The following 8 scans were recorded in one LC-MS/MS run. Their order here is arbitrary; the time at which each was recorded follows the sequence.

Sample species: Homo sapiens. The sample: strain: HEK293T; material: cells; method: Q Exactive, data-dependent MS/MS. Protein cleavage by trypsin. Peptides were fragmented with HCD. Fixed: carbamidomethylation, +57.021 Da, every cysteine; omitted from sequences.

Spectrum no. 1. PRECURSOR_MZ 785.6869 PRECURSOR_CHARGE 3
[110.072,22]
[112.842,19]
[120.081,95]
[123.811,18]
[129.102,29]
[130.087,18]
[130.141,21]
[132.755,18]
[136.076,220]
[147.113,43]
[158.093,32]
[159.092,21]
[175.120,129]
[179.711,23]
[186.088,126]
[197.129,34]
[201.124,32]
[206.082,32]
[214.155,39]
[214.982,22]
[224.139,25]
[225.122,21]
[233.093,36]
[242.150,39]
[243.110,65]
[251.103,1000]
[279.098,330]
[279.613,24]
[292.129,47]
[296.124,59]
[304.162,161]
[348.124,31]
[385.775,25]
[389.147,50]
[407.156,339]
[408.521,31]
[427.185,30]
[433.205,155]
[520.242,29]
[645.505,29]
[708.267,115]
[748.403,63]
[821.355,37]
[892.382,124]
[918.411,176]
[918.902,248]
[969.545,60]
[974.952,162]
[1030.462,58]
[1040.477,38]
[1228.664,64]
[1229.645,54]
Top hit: DYQLSEEEARIEALCDEER
Estimated confidence: 99%
Annotated peaks: immonium Y = 136.076; y1-NH3 = 158.093; y1 = 175.120; internal LS = 201.124; internal QL-CO = 214.155; internal QL = 242.150; a2 = 251.103; b2 = 279.098; internal YQ = 292.129; y2 = 304.162; b3-H2O = 389.147; b3 = 407.156; y3 = 433.205; b4 = 520.242; y5 = 708.267; y6 = 821.355; y7 = 892.382; y15^2 = 918.411; y16^2 = 974.952; y17-NH3^2 = 1030.462
Elution time: 173.2 minutes

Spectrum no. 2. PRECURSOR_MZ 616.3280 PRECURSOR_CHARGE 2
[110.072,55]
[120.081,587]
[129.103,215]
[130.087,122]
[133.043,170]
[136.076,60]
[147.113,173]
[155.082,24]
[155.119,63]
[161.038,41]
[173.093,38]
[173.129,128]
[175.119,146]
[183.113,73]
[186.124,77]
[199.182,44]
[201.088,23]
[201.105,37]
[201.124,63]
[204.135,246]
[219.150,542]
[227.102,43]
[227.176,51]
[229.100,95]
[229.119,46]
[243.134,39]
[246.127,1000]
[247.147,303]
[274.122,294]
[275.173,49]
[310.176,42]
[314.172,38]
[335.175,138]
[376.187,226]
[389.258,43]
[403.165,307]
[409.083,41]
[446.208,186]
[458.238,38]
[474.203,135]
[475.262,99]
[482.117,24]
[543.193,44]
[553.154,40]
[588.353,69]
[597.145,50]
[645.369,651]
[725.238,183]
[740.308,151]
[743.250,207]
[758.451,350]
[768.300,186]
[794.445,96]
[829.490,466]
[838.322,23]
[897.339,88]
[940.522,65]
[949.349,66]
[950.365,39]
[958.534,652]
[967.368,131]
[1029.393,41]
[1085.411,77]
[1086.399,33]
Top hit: CLEALGINSVR
Estimated confidence: 99%
Annotated peaks: a1 = 133.043; internal EA-CO = 173.093; y1 = 175.119; internal EA = 201.088; internal LE = 243.134; a2 = 246.127; b2 = 274.122; internal LEA = 314.172; b3 = 403.165; a4 = 446.208; y4-NH3 = 458.238; b4 = 474.203; y4 = 475.262; y5 = 588.353; y6 = 645.369; y7 = 758.451; y8 = 829.490; y9-H2O = 940.522; y9 = 958.534
Elution time: 131.1 minutes

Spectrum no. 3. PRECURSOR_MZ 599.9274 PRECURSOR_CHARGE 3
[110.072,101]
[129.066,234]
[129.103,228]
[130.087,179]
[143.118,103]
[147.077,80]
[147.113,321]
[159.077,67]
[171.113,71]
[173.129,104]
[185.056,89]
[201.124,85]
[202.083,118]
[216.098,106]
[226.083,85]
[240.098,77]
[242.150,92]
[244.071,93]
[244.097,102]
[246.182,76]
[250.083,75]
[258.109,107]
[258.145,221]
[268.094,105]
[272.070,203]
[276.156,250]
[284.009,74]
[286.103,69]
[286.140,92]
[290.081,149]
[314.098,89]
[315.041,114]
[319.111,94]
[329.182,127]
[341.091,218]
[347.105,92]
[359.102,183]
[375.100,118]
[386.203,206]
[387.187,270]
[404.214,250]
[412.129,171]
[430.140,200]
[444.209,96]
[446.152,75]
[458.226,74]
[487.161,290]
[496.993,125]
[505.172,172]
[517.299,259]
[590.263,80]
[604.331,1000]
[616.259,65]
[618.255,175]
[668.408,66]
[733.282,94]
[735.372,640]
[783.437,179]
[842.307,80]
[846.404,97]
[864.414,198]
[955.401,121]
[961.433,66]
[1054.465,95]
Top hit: ECSAGLDSNEMSLQEK
Estimated confidence: 99%
Annotated peaks: internal AG = 129.066; y1-H2O = 129.103; y1-NH3 = 130.087; internal GL-CO = 143.118; y1 = 147.113; internal SA = 159.077; internal GL = 171.113; internal SL-CO = 173.129; internal SL = 201.124; internal SN = 202.083; internal SAG = 216.098; internal QE-H2O = 240.098; internal LQ = 242.150; internal QE = 258.109; y2-H2O = 258.145; b2-H2O = 272.070; y2 = 276.156; internal GLD = 286.140; b2 = 290.081; internal SLQ = 329.182; b3-H2O = 359.102; y3-H2O = 386.203; y3-NH3 = 387.187; y3 = 404.214; b4-H2O = 430.140; internal DSNE = 446.152; internal SLQE = 458.226; b5-H2O = 487.161; b5 = 505.172; y4 = 517.299; a6 = 590.263; y5 = 604.331; b6 = 618.255; b7 = 733.282; y6 = 735.372; y7-H2O = 846.404; y7 = 864.414; y8-NH3 = 961.433
Elution time: 95.2 minutes

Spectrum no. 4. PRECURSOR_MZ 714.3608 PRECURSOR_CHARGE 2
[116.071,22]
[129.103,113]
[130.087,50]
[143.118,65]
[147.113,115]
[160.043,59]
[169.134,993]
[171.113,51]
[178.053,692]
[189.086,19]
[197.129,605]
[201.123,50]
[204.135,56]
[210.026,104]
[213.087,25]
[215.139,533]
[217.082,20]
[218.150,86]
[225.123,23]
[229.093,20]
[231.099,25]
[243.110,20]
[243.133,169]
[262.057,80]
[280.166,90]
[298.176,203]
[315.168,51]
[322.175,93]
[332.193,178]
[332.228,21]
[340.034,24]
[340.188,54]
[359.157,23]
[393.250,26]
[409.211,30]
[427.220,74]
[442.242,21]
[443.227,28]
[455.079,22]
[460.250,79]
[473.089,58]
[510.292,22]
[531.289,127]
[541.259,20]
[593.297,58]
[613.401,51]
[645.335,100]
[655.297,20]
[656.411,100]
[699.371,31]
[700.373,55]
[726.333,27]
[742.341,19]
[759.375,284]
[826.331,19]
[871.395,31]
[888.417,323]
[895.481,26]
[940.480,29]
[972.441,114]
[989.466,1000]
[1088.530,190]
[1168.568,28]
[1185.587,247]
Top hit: ELPVTENNAQNAK
Estimated confidence: 99%
Annotated peaks: y1-H2O = 129.103; y1-NH3 = 130.087; y1 = 147.113; internal PV-CO = 169.134; internal PV = 197.129; y2-NH3 = 201.123; internal TE-H2O = 213.087; a2 = 215.139; y2 = 218.150; b2-H2O = 225.123; internal NN = 229.093; internal TE = 231.099; internal QN = 243.110; b2 = 243.133; internal PVT-H2O = 280.166; internal PVT = 298.176; y3-NH3 = 315.168; b3-H2O = 322.175; y3 = 332.193; b3 = 340.188; internal PVTE = 427.220; y4-H2O = 442.242; y4-NH3 = 443.227; y4 = 460.250; y5 = 531.289; internal PVTEN = 541.259; y11^2 = 593.297; y6 = 645.335; y7-NH3 = 742.341; y7 = 759.375; y8-NH3 = 871.395; y8 = 888.417; y9-NH3 = 972.441; y9 = 989.466; y10 = 1088.530; y11-NH3 = 1168.568; y11 = 1185.587
Elution time: 49.3 minutes

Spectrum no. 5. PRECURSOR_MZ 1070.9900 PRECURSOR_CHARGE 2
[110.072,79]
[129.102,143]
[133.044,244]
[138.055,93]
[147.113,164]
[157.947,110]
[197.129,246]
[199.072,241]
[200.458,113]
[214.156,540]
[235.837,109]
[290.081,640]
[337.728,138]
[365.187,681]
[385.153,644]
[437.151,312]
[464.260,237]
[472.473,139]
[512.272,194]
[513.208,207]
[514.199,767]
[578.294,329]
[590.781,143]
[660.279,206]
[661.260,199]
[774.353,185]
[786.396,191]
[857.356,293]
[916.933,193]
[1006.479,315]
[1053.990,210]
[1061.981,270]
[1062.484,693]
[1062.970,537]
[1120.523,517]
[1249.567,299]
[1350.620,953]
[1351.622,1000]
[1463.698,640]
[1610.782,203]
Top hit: QLCEFLTENGYAHNVSMK
Estimated confidence: 99%
Annotated peaks: immonium H = 110.072; y1-H2O = 129.102; immonium C(cam) = 133.044; y1 = 147.113; a2 = 214.156; internal CE = 290.081; y3 = 365.187; b3-NH3 = 385.153; internal CEF = 437.151; y4 = 464.260; b4-H2O = 513.208; b4-NH3 = 514.199; y5 = 578.294; b5-H2O = 660.279; b5-NH3 = 661.260; b6-NH3 = 774.353; y7 = 786.396; y9 = 1006.479; precursor-H2O^2 = 1061.981; precursor-NH3^2 = 1062.484; y10 = 1120.523; y11 = 1249.567; y12 = 1350.620; y12+i = 1351.622; y13 = 1463.698; y14 = 1610.782
Elution time: 158.5 minutes

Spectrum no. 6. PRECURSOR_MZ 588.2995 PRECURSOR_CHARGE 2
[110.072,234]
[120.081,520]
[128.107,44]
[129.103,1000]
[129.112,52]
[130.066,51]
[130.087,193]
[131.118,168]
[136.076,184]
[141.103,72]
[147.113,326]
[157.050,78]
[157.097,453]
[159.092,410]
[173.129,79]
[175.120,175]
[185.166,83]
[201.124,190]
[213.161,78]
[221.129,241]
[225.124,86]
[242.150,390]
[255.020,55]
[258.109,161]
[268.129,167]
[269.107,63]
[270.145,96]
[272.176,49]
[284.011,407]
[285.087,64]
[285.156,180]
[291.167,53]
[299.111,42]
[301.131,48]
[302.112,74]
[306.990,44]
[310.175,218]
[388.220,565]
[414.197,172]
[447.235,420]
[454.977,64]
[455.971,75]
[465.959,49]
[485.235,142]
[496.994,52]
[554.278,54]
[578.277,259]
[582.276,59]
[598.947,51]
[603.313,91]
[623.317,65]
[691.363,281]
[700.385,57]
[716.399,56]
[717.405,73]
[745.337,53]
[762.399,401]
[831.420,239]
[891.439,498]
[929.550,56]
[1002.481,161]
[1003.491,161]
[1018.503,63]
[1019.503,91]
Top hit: (+43.01)-LQEALMHYK
Estimated confidence: 99%
Annotated peaks: immonium H = 110.072; a1 = 129.103; y1-NH3 = 130.087; immonium Y = 136.076; y1 = 147.113; b1 = 157.097; internal QE = 258.109; b2-NH3 = 268.129; internal MH = 269.107; b2 = 285.156; internal HY = 301.131; y2 = 310.175; b3 = 414.197; y3 = 447.235; b4 = 485.235; y4 = 578.277; y5 = 691.363; y6 = 762.399; y7 = 891.439; y8-NH3 = 1002.481; y8-NH3+i = 1003.491; y8 = 1019.503
Elution time: 178.6 minutes

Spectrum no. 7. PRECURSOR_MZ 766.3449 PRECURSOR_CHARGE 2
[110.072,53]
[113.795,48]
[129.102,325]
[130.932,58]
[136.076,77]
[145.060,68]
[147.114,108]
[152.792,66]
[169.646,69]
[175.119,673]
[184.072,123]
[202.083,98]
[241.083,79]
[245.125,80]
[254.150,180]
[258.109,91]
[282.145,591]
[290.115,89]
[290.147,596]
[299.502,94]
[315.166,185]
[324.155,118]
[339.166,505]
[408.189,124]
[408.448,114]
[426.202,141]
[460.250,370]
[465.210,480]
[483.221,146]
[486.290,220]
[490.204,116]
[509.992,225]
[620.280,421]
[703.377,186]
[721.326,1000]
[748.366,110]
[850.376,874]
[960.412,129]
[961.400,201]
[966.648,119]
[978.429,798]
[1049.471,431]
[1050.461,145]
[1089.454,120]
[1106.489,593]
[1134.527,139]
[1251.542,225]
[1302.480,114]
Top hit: (-17.03)-QAVGSGAQETCGLDR
Estimated confidence: 99%
Annotated peaks: internal GS = 145.060; y1 = 175.119; internal GSG-H2O = 184.072; internal GSG = 202.083; a3 = 254.150; internal QE = 258.109; b3 = 282.145; y2 = 290.147; internal AVGS = 315.166; b4 = 339.166; b5-H2O = 408.189; b5 = 426.202; y4 = 460.250; b6-H2O = 465.210; b6 = 483.221; y5 = 620.280; y6 = 721.326; y7 = 850.376; y8-H2O = 960.412; y8-NH3 = 961.400; y8 = 978.429; y9 = 1049.471; y10-NH3 = 1089.454; y10 = 1106.489
Elution time: 74.3 minutes

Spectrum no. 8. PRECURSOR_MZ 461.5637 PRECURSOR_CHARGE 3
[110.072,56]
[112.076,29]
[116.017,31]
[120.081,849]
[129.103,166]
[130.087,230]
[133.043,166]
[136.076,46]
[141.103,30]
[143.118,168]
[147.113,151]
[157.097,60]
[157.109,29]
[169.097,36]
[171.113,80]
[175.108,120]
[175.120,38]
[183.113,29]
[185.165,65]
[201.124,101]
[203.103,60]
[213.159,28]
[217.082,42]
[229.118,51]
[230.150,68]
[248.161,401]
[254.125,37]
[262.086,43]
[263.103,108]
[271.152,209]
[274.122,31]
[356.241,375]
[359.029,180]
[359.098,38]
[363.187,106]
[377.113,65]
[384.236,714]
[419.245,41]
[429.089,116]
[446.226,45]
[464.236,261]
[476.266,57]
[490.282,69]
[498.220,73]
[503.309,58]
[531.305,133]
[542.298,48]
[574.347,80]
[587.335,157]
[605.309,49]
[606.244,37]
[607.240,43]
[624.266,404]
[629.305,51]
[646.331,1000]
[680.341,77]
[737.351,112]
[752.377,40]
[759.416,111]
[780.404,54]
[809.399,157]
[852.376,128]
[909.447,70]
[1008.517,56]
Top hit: RNIFDLCTDTK
Estimated confidence: 99%
Annotated peaks: immonium F = 120.081; y1-H2O = 129.103; y1-NH3 = 130.087; immonium C(cam) = 133.043; y1 = 147.113; internal DL-CO = 201.124; internal TD = 217.082; internal DL = 229.118; y2-H2O = 230.150; y2 = 248.161; b2-NH3 = 254.125; internal CT = 262.086; internal FD = 263.103; b2 = 271.152; internal LC = 274.122; a3 = 356.241; y3 = 363.187; internal CTD = 377.113; b3 = 384.236; y4-H2O = 446.226; y4 = 464.236; a4 = 503.309; b4 = 531.305; y5-NH3 = 607.240; y5 = 624.266; b5-NH3 = 629.305; b5 = 646.331; y6 = 737.351; b6 = 759.416; y7 = 852.376
Elution time: 134.0 minutes